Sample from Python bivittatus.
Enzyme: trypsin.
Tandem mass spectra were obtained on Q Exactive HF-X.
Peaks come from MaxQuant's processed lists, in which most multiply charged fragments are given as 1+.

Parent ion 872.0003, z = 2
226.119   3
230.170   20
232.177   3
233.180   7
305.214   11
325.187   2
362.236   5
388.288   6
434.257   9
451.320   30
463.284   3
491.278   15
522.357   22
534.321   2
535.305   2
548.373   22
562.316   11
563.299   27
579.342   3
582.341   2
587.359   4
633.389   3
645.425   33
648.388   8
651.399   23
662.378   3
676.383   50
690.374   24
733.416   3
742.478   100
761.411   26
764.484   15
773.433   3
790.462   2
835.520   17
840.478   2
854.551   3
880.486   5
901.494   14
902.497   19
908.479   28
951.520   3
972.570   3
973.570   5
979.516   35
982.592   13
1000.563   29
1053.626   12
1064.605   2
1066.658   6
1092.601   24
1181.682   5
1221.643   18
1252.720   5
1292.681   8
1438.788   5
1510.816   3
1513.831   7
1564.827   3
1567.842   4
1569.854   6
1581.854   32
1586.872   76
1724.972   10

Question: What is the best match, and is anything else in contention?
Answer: (tmtpro)-GEAQAFAIEAK(tmtpro) - firm, 99%

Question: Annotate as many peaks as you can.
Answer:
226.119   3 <none>
230.170   20 <none>
232.177   3 <none>
233.180   7 <none>
305.214   11 <cleaved tag>
325.187   2 <none>
362.236   5 <b1>
388.288   6 <none>
434.257   9 <none>
451.320   30 <y1>
463.284   3 <a2>
491.278   15 <b2>
522.357   22 <y2>
534.321   2 <a3>
535.305   2 <none>
548.373   22 <none>
562.316   11 <b3>
563.299   27 <none>
579.342   3 <none>
582.341   2 <y8-H2O++>
587.359   4 <none>
633.389   3 <y3-H2O>
645.425   33 <none>
648.388   8 <none>
651.399   23 <y3>
662.378   3 <a4>
676.383   50 <none>
690.374   24 <b4>
733.416   3 <a5>
742.478   100 <none>
761.411   26 <b5>
764.484   15 <y4>
773.433   3 <none>
790.462   2 <none>
835.520   17 <y5>
840.478   2 <none>
854.551   3 <none>
880.486   5 <a6>
901.494   14 <none>
902.497   19 <none>
908.479   28 <b6>
951.520   3 <a7>
972.570   3 <none>
973.570   5 <none>
979.516   35 <b7>
982.592   13 <y6>
1000.563   29 <none>
1053.626   12 <y7>
1064.605   2 <a8>
1066.658   6 <none>
1092.601   24 <b8>
1181.682   5 <y8>
1221.643   18 <b9>
1252.720   5 <y9>
1292.681   8 <b10>
1438.788   5 <none>
1510.816   3 <none>
1513.831   7 <none>
1564.827   3 <none>
1567.842   4 <none>
1569.854   6 <none>
1581.854   32 <none>
1586.872   76 <none>
1724.972   10 <none>